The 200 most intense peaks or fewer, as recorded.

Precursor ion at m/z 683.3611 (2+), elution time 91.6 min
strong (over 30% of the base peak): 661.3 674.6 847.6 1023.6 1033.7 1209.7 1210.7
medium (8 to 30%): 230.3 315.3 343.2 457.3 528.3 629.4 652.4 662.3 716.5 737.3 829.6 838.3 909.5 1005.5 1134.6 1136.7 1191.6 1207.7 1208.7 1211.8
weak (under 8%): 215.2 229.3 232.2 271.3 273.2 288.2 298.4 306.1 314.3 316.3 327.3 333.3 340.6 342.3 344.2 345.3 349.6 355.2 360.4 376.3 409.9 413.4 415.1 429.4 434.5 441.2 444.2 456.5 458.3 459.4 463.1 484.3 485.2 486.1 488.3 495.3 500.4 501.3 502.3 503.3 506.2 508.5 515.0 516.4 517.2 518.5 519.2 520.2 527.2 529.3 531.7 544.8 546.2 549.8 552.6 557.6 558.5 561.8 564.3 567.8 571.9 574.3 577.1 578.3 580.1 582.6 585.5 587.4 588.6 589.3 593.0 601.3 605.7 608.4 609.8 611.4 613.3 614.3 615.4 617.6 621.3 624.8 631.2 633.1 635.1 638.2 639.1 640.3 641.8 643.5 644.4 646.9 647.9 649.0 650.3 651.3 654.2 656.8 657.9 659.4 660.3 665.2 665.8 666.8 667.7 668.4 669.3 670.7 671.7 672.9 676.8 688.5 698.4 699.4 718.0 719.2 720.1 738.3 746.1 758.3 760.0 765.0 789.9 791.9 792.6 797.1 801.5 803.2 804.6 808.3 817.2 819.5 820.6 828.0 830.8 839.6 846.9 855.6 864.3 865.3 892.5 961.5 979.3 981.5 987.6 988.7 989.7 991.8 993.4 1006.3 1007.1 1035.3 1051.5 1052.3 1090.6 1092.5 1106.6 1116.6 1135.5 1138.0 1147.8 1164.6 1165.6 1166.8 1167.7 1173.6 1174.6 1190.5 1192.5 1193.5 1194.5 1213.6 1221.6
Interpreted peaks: 333.3 y3 +TGR, 519.2 y4 +W, 650.3 y5 +M, 737.3 y6 +S, 838.3 y7 +T, 909.5 y8 +A, 1023.6 y9 +N, 343.2 b1 +(tmt)-I, 457.3 b2 +N, 528.3 b3 +A, 629.4 b4 +T, 716.5 b5 +S, 847.6 b6 +M, 1033.7 b7 +W, 1134.6 b8 +T, 1191.6 b9 +G, 215.2 y2-NH3, 502.3 y4-NH3, 698.4 b5-H2O, 829.6 b6-H2O, 1116.6 b8-H2O, 1173.6 b9-H2O, 315.3 a1, 500.4 a3, 601.3 a4, 819.5 a6, 1005.5 y9-H2O or a7, 674.6 parent-H2O²⁺, 458.3 b2 isotope, 503.3 y4-NH3 isotope, 520.2 y4 isotope, 529.3 b3 isotope, 651.3 y5 isotope, 699.4 b5-H2O isotope, 738.3 y6 isotope, 1135.5 b8 isotope, 1174.6 b9-H2O isotope, 1192.5 b9 isotope
Match: (tmt)-INATSMWTGR
Assignment confidence: 99%
Modifications: a TMT 6/10/11-plex tag on the N-terminus; Precursor error: +0.2 ppm; Backbone bonds with an ion: 9 of 9; Protein: F-actin-capping protein subunit alpha (PAPYR_4139, A0ABQ8UKL0); Protein positions: 159-168

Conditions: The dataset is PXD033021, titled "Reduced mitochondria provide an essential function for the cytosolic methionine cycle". The sample analysed here came from Paratrimastix pyriformis. Experimental condition: material: cells; tmt channels: differential centrifugation subcellular fractions (LOPIT). Peptides were produced with trypsin as the protease. Data were collected with CID fragmentation on Orbitrap Fusion. Low-resolution MS/MS; allow 0.5 m/z on fragment masses.